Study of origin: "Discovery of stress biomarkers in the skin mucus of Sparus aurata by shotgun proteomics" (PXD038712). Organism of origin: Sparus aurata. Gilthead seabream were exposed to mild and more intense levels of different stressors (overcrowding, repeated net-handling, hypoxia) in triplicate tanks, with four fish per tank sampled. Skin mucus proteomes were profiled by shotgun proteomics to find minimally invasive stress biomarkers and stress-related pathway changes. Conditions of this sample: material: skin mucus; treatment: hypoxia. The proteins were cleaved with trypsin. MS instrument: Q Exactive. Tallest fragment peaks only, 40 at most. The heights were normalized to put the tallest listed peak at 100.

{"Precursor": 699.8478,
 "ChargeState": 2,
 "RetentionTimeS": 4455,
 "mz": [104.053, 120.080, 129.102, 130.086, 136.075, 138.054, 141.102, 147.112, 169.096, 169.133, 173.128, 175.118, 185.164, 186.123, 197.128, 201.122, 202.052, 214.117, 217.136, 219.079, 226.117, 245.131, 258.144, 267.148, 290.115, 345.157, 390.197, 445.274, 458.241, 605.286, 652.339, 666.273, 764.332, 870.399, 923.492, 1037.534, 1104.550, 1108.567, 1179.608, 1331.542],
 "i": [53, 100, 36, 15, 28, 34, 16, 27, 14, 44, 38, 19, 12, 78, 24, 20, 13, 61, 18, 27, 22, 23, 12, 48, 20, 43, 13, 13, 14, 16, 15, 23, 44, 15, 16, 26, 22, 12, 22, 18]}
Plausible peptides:
1) AM[Oxidation]AANSALSGYGIR via the M+1 peak, probability 90%
PTMs: oxidation on M2
Formula: C58H96N18O20S
Monoisotopic mass: 1396.6769 Da
Explained intensity: 24%
Fragment matches:
m/z 175.118: y1
m/z 652.339: y6
m/z 923.492: y9
m/z 1037.534: y10
m/z 1108.567: y11
m/z 1179.608: y12
m/z 219.079: b2
m/z 290.115: b3
m/z 226.117: b3-64
m/z 258.144: internal LSG
m/z 104.053: imm. M
m/z 136.075: imm. Y
Looks chimeric with: NVMLLPVGSSDDGAHSQNEK (3+), giving y1 147.112, b2 214.117, b3 345.157, y3 390.197, b4 458.241, y5 605.286, y8 870.399, y13 1331.542